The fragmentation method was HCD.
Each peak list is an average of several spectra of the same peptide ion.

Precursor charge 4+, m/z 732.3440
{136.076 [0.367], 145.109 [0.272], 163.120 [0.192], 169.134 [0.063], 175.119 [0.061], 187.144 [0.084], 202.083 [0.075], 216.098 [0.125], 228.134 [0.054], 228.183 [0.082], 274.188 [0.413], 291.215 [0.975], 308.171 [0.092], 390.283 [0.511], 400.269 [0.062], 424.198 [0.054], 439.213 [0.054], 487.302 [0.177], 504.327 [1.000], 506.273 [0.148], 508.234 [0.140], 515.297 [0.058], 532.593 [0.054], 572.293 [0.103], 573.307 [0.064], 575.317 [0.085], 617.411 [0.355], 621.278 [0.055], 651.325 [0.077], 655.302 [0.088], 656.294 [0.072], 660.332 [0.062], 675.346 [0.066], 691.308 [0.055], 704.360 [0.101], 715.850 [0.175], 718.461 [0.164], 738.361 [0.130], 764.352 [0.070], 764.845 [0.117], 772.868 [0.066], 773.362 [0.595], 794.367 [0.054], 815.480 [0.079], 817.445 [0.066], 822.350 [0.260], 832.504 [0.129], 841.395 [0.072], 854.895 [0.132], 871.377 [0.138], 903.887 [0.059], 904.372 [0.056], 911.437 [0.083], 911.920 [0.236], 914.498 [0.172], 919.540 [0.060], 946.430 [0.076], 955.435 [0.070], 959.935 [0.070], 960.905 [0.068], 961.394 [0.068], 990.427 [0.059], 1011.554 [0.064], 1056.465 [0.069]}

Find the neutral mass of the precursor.
2925.347 Da. Working: subtract the proton mass 1.00728 from the m/z, then multiply by 4.

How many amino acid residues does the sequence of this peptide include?
A total of 21 residues.

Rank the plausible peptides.
(+144.10)-YMS(+79.97)FTDK(+144.10)SAEDYNSSNTLNVK(+144.10)
Reliability: 95%
Not ruled out: (+144.10)-YMSFT(+79.97)DK(+144.10)SAEDYNSSNTLNVK(+144.10) (prob. 5%)
The peaks do not settle the modification site.

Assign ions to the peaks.
* 291.215 = y1
* 390.283 = y2
* 504.327 = y3
* 617.411 = y4
* 718.461 = y5
* 832.504 = y6
* 919.540 = y7
* 308.171 = b1
* 439.213 = b2
* 621.278 = b7^2
* 764.845 = b10^2
* 822.350 = b11^2
* 903.887 = b12^2
* 960.905 = b13^2
* 274.188 = y1-17
* 487.302 = y3-17
* 815.480 = y6-17
* 508.234 = b3-98
* 655.302 = b4-98
* 871.377 = b6-98
* 572.293 = b7-98^2
* 656.294 = b8-17^2
* 651.325 = b9-98^2
* 691.308 = b9-18^2
* 715.850 = b10-98^2
* 773.362 = b11-98^2
* 854.895 = b12-98^2
* 911.920 = b13-98^2
* 955.435 = b14-98^2
* 202.083 = internal-NS
* 216.098 = internal-NT
* 228.134 = internal-LN
* 136.076 = imm. Y
* 145.109 = cleaved tag
* 961.394 = b13^2+i

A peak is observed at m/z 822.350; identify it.
That's b11^2 at m/z 822.350, in other words the first 11 residues (YMSFTDKSAED), charge 2+.

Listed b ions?
b1, b2, b7, b10, b11, b12 and b13.

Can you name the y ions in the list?
y1, y2, y3, y4, y5, y6 and y7.